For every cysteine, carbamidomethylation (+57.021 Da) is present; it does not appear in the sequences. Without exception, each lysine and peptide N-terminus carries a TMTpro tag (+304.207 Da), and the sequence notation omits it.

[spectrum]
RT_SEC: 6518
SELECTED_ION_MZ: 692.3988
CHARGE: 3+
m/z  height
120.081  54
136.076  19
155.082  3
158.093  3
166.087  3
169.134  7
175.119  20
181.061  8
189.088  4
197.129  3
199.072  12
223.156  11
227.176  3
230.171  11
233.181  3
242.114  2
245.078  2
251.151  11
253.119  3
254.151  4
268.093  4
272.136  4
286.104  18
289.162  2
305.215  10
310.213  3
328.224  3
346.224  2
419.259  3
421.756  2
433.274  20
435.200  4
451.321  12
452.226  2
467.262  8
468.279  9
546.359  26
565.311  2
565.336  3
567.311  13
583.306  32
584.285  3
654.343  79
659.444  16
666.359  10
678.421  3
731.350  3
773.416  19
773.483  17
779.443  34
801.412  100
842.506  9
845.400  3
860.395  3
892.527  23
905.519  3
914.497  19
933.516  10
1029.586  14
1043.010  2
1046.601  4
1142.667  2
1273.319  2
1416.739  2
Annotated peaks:
175.12 → y1
289.16 → y2
452.23 → y3
565.31 → y4
666.36 → y5
779.44 → y6
892.53 → y7
1029.59 → y8
1142.67 → y9
1416.74 → y11
433.27 → b1
546.36 → b2
659.44 → b3
773.48 → b4
933.52 → b5
1046.60 → b6
158.09 → y1-NH3
272.14 → y2-NH3
435.20 → y3-NH3
905.52 → a5
310.21 → IIT-H2O internal
328.22 → IIT internal
136.08 → imm. Y
305.22 → tag ion
Hits: {"QLLNCLHIITLYNR": 0.99}
PTMs: only the fixed ones
Precursor mass error: +3.1 ppm
Intensity explained: 34%
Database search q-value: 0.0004
Neutral mass: 2074.175 Da
Order not fixed by the main ion series: none

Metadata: Taxonomy: Rattus norvegicus. Enzymatic digestion was performed using trypsin. The peptide ions were fragmented by HCD; the mass spectrometer was Orbitrap Fusion.